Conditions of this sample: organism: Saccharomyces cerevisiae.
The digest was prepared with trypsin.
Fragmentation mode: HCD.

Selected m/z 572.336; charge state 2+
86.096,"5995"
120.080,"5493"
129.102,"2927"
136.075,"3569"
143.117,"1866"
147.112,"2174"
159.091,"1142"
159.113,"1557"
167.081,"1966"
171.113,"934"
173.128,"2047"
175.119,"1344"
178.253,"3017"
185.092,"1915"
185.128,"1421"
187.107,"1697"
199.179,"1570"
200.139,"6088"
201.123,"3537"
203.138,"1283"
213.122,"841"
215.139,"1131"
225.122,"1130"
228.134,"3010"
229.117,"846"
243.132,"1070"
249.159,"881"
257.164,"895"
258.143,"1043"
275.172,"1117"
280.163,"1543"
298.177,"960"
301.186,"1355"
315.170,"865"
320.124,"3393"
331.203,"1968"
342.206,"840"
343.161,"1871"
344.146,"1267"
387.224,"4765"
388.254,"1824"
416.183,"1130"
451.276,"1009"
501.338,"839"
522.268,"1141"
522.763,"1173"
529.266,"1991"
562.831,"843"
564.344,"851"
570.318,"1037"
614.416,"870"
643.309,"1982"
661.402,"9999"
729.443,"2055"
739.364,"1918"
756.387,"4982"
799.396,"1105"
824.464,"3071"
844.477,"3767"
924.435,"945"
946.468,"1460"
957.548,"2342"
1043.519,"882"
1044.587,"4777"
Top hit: VSLDDLILQK (99%)
Mods: none
Calculated mass: 1142.6547 Da
Bond coverage: 9 of 9
Observed mass: 1142.657 Da
Residues the ladder does not order: none
Annotated peaks:
86.096,"5995" "L/I immonium"
120.080,"5493" "n/a"
129.102,"2927" "y1-H2O"
136.075,"3569" "n/a"
143.117,"1866" "n/a"
147.112,"2174" "y1"
159.091,"1142" "n/a"
159.113,"1557" "a2"
167.081,"1966" "n/a"
171.113,"934" "n/a"
173.128,"2047" "n/a"
175.119,"1344" "n/a"
178.253,"3017" "n/a"
185.092,"1915" "n/a"
185.128,"1421" "n/a"
187.107,"1697" "b2"
199.179,"1570" "n/a"
200.139,"6088" "n/a"
201.123,"3537" "n/a"
203.138,"1283" "n/a"
213.122,"841" "n/a"
215.139,"1131" "n/a"
225.122,"1130" "n/a"
228.134,"3010" "n/a"
229.117,"846" "n/a"
243.132,"1070" "n/a"
249.159,"881" "n/a"
257.164,"895" "n/a"
258.143,"1043" "y2-NH3"
275.172,"1117" "y2"
280.163,"1543" "n/a"
298.177,"960" "n/a"
301.186,"1355" "n/a"
315.170,"865" "n/a"
320.124,"3393" "n/a"
331.203,"1968" "n/a"
342.206,"840" "n/a"
343.161,"1871" "n/a"
344.146,"1267" "internal-LDD"
387.224,"4765" "n/a"
388.254,"1824" "y3"
416.183,"1130" "n/a"
451.276,"1009" "n/a"
501.338,"839" "y4"
522.268,"1141" "n/a"
522.763,"1173" "n/a"
529.266,"1991" "n/a"
562.831,"843" "n/a"
564.344,"851" "n/a"
570.318,"1037" "n/a"
614.416,"870" "y5"
643.309,"1982" "n/a"
661.402,"9999" "n/a"
729.443,"2055" "y6"
739.364,"1918" "n/a"
756.387,"4982" "n/a"
799.396,"1105" "n/a"
824.464,"3071" "n/a"
844.477,"3767" "y7"
924.435,"945" "n/a"
946.468,"1460" "n/a"
957.548,"2342" "y8"
1043.519,"882" "n/a"
1044.587,"4777" "y9"